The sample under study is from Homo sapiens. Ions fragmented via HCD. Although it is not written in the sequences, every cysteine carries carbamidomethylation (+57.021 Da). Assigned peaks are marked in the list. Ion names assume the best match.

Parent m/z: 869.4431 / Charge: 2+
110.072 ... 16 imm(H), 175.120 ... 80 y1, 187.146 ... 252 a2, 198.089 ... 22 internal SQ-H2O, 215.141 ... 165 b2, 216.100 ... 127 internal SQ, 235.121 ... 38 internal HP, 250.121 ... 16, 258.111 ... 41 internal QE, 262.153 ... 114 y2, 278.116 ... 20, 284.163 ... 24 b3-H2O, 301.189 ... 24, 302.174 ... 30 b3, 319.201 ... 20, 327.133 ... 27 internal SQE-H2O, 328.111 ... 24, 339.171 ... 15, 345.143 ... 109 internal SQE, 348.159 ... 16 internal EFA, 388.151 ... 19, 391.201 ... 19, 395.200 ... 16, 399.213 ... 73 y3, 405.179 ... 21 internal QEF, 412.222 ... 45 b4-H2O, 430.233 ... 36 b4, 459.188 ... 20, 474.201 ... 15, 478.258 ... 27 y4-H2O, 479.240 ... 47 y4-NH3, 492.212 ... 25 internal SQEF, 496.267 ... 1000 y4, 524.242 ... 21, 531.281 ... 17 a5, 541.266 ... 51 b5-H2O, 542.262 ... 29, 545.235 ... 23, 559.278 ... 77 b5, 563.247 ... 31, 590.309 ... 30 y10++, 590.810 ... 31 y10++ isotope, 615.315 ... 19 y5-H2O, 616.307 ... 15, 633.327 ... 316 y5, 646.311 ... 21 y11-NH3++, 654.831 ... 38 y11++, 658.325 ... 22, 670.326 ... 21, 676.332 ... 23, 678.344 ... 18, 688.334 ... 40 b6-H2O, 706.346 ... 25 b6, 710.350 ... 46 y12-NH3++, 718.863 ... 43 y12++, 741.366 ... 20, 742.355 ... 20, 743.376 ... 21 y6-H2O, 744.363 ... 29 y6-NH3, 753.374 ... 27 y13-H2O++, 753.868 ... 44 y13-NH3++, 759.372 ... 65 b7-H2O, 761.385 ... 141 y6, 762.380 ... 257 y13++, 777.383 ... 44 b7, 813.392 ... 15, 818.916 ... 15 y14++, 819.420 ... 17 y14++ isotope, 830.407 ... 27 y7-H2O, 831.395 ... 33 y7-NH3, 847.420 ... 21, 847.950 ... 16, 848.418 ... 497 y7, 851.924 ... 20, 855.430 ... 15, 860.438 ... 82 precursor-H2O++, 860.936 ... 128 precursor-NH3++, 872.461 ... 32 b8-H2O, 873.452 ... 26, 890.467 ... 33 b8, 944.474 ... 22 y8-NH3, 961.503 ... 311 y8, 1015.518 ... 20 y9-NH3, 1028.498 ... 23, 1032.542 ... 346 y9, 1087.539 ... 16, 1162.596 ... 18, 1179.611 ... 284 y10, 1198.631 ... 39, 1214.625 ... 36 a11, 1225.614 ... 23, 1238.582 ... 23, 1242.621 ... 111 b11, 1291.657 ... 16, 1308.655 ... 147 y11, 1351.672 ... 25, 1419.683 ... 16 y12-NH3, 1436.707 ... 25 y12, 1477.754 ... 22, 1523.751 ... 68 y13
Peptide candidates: {"TLSQEFALSQHPHSR": "confident"}
Mods: none | Molecular formula: C75H116N24O24 | Calculated monoisotopic mass: 1736.8594 Da | Precursor mass error: +7.0 ppm | Protein's organism: Homo sapiens | Precursor neutral mass: 1736.872 Da | Order not shown by the fragments: none